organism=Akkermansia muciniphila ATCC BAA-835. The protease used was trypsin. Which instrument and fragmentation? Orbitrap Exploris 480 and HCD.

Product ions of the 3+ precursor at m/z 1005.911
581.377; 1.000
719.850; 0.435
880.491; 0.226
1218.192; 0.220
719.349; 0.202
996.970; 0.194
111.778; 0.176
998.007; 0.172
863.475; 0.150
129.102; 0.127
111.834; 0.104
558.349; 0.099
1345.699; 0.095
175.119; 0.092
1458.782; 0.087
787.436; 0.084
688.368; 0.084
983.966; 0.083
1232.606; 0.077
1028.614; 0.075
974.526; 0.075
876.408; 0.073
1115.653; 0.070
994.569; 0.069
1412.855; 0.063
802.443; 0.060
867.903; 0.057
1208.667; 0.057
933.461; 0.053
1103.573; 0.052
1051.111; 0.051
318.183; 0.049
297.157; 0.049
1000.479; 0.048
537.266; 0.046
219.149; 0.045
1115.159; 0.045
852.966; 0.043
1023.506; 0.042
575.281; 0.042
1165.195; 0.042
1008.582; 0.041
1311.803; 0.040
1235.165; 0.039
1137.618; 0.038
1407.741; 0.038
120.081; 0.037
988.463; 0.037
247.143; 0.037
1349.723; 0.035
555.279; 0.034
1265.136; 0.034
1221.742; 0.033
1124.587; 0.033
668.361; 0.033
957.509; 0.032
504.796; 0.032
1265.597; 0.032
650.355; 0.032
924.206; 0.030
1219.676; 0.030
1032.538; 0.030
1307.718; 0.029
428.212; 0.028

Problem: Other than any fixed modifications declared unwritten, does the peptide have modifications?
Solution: No, there is none to report.

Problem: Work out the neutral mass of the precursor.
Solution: 3014.711 Da, found by subtracting 1.00728 from the m/z and multiplying the difference by 3.

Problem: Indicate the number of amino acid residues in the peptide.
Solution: A total of 29 residues.

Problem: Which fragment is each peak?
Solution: 175.12 is y1 +R, 581.38 is y5, 880.49 is y8 +PSD, 1008.58 is y9 +K, 504.80 is y9++, 1137.62 is y10 +E, 1208.67 is y11 +A, 1307.72 is y12 +V, 802.44 is y15++ +PAQ, 852.97 is y16++ +T, 994.57 is y19++ +GLI, 1051.11 is y20++ +L, 1115.16 is y21++ +K, 247.14 is b2 +VF, 318.18 is b3 +A, 575.28 is b6 +AGE, 688.37 is b7 +L, 787.44 is b8 +V, 1028.61 is b10 +KL, 1311.80 is b13 +GLI, 1412.86 is b14 +T, 1218.19 is b24++, 863.48 is y8-NH3, 219.15 is a2, 297.16 is int(PAQ), 428.21 is int(QVAE), 120.08 is imm. F, 1115.65 is y21++ iso1

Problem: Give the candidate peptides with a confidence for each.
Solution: VFAAGELVKLGLITPAQVAEKPSDPPIVR (confidence 0.99)

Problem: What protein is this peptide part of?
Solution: Xaa-Pro aminopeptidase (Amuc_1106, B2UR47), residues 320 to 348.

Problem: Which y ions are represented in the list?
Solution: y1, y5, y8, y9, y10, y11, y12, y15, y16, y19, y20 and y21.

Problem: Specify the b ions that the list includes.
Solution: b2, b3, b6, b7, b8, b10, b13, b14 and b24.

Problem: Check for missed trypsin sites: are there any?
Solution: 1, on the C-terminal side of K9.